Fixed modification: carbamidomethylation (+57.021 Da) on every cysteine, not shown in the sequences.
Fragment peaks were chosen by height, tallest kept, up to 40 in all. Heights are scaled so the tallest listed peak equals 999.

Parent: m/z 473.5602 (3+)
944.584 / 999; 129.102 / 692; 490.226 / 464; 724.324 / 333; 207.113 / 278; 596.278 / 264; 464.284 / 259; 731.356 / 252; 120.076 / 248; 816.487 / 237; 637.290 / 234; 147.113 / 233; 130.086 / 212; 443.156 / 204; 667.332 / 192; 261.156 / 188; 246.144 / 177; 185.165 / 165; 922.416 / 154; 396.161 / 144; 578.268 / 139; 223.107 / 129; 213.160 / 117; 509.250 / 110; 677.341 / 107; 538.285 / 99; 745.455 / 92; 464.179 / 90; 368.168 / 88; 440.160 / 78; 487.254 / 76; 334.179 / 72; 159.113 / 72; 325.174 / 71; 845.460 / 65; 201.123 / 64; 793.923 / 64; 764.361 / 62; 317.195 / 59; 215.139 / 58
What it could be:
1) SGNHLSVSFNDNK: confident
Modifications: none
Theoretical neutral mass: 1417.6586 Da
Precursor mass error: +0.1 ppm
Matched intensity: 45%
Bond coverage: 8 of 12
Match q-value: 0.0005
Source protein: Copper-transporting ATPase (PF3D7_0904900, Q8I3A0)
Residues: 1974-1986
Species: Plasmodium falciparum
Order not fixed by the main ion series: S1-H4, N10-D11
Assigned peaks: y1 +K (147.113), y2 +N (261.156), y4 +ND (490.226), y5 +F (637.290), y6 +S (724.324), b4 (396.161), b5 +L (509.250), b6 +S (596.278), y1-H2O (129.102), y1-NH3 (130.086), b6-H2O (578.268), b7-H2O (677.341), b8-H2O (764.361), a4 (368.168), int(VSF) (334.179), int(SFND) (464.179)

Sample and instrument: The sample was sourced from Plasmodium falciparum 3D7. Proteolytic enzyme: trypsin. MS instrument: Q Exactive.